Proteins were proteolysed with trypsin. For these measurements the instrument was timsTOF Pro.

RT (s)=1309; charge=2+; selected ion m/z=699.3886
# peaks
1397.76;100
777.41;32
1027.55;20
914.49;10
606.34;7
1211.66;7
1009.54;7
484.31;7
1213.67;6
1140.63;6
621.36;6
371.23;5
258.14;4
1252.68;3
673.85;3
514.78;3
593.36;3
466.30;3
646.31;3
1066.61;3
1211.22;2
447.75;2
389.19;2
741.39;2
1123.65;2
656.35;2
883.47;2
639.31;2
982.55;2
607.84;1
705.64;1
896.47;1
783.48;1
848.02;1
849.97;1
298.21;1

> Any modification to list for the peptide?
No, none to report.

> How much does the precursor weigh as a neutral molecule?
Taking the proton mass 1.00728 off the m/z and then multiplying by 2 gives 1396.763 Da.

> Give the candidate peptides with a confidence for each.
SVAIIHPQYLEK
Est. probability: 0.99

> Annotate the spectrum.
298.21  int(AII)
371.23  b4
466.30  b5-18
484.31  b5
606.34  y10^2
621.36  b6
777.41  y6
1009.54  b9
1027.55  y8
1140.63  y9
1211.66  y10

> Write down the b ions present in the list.
b4, b5, b6 and b9.